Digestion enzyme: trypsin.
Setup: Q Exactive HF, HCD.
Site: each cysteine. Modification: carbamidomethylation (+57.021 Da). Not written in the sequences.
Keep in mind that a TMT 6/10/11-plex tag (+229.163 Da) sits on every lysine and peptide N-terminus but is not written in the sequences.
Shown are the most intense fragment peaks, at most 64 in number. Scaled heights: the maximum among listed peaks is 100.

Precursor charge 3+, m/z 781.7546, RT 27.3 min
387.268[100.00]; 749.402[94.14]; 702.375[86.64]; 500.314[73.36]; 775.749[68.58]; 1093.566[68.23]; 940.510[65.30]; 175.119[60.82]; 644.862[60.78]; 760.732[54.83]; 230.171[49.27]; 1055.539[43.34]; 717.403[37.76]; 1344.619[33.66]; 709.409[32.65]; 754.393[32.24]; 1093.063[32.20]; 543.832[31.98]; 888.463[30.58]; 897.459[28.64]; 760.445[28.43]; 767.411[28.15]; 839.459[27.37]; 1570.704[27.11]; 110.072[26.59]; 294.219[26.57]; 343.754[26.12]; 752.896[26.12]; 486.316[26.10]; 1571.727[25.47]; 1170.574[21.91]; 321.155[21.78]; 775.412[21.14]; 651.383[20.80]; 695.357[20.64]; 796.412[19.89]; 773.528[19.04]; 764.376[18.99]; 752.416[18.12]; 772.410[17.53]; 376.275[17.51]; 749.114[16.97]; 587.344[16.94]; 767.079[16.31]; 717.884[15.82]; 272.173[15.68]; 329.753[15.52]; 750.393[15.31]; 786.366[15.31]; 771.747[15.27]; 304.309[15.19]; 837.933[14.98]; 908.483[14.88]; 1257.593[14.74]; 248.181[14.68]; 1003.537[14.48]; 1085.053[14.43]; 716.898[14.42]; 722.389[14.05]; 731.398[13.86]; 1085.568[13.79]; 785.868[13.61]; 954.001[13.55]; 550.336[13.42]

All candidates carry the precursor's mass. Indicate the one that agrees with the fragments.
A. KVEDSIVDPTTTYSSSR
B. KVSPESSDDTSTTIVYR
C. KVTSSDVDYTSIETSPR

Candidate B, KVSPESSDDTSTTIVYR.

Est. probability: 0.99
Fragment matches: {"175.119": "y1", "230.171": "intact tag", "294.219": "b1 2+", "321.155": "y2-NH3", "343.754": "b2 2+", "387.268": "b3 2+", "500.314": "b5 2+", "543.832": "b6 2+", "550.336": "y4", "587.344": "b7 2+", "644.862": "b8 2+", "651.383": "y5", "702.375": "b9 2+", "752.416": "y6", "752.896": "b10 2+", "773.528": "b3", "775.749": "precursor-H2O 3+", "785.868": "y14 2+", "786.366": "y14 2+ iso1", "796.412": "b11 2+", "837.933": "b12-H2O 2+", "839.459": "y7", "888.463": "b13-H2O 2+", "897.459": "b13 2+", "940.510": "y8", "954.001": "b14 2+", "1003.537": "b15 2+", "1055.539": "y9", "1085.053": "b16 2+", "1170.574": "y10", "1257.593": "y11", "1344.619": "y12", "1570.704": "y14"}